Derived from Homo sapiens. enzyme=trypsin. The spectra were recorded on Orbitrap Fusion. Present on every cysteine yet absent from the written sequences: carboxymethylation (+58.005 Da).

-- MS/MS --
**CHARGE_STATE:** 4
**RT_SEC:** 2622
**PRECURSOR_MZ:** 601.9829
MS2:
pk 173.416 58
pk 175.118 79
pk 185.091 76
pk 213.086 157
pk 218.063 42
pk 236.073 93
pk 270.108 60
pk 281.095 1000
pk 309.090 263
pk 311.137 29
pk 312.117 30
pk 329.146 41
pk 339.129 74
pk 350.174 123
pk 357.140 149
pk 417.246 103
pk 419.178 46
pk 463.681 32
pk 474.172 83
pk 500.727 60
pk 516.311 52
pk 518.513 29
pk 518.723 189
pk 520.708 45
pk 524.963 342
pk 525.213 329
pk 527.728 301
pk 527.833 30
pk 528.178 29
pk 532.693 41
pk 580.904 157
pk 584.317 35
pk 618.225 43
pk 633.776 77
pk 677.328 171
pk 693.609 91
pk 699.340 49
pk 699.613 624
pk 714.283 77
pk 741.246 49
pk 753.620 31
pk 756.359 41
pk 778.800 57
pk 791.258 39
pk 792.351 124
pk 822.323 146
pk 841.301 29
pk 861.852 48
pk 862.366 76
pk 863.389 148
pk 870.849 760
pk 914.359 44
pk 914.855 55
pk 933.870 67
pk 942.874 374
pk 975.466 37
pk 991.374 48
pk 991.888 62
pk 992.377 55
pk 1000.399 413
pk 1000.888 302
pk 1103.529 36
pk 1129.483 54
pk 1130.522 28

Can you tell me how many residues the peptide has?
It has 20 residues.

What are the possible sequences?
FCPDGSPSECHEHADCVLER (99%)

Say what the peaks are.
  175.118 y1
  185.091 int SP
  213.086 int PD
  270.108 int PDG
  281.095 a2
  309.090 b2
  329.146 int GSPS
  357.140 int PDGS
  417.246 y3
  500.727 y8++
  516.311 y4
  524.963 y18++++
  525.213 y18++++ M+1
  580.904 y14+++
  633.776 y10++
  677.328 y5
  699.613 y18+++
  714.283 y11++
  741.246 int PSECHE
  778.800 y12++
  792.351 y6
  822.323 y13++
  861.852 y14-H2O++
  863.389 y7
  870.849 y14++
  914.359 y15++
  914.855 y15++ M+1
  933.870 y16-H2O++
  942.874 y16++
  991.374 y17-H2O++
  991.888 y17-NH3++
  1000.399 y17++
  1129.483 y9